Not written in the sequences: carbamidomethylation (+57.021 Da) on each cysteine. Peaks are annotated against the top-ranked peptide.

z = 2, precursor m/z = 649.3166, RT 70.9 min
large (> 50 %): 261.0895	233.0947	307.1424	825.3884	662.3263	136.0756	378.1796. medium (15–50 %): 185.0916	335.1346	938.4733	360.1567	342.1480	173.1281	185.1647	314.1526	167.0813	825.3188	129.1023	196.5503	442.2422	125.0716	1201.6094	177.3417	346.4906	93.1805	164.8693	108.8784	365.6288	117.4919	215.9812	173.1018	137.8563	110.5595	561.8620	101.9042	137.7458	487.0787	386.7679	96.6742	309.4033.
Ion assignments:
y2 +CK 307.1424
y3 +A 378.1796
y6 +GNI 662.3263
y7 +Y 825.3884
y8 +I 938.4733
b2 +EM 261.0895
b3 +V 360.1567
y1-H2O 129.1023
b3-H2O 342.1480
a2 233.0947
int YGN 335.1346
immonium Y 136.0756
Top candidate: EMVIYGNIACK (confident)
Formula: C56H92N14O17S2
Calculated monoisotopic mass: 1296.6206 Da
Precursor error: -1.5 ppm
Share of listed intensity explained: 53%
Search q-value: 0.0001
From protein: Formimidoyltransferase-cyclodeaminase (FTCD, A0A671YZ77)
Position in protein: 466-476
Species: Sparus aurata
Precursor neutral mass: 1296.619 Da

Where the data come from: Derived from Sparus aurata. Sample details: material: liver; trial: net handling; time: 45 days. Enzymatic digestion was performed using trypsin. The instrument in this experiment was Q Exactive.